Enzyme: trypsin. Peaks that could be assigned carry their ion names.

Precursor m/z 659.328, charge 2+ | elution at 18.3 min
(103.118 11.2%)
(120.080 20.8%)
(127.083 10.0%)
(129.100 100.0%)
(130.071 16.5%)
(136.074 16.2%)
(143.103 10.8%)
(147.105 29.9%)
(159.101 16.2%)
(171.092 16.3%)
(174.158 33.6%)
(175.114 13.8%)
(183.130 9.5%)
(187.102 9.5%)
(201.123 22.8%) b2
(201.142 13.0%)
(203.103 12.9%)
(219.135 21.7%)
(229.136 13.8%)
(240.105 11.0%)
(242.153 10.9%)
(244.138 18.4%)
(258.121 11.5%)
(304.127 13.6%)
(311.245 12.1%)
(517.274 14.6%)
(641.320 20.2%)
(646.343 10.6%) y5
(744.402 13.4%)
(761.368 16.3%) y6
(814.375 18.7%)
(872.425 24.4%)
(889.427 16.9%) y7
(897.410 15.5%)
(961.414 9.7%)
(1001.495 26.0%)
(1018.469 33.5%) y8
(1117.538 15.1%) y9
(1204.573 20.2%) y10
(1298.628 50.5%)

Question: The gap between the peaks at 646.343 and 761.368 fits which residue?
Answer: Gap: 115.025 | Match: aspartate (D) | Residue mass: 115.027

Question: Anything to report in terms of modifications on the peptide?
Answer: Negative.

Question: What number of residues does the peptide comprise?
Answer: 11 residues long.

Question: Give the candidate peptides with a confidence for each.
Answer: ISVEQDLEQEK
Est. probability: 99%

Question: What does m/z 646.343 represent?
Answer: m/z 646.343 = y5; the last 5 residues (LEQEK), charge 1+.

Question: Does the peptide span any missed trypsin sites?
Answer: The peptide contains none.

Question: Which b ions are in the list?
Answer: b2.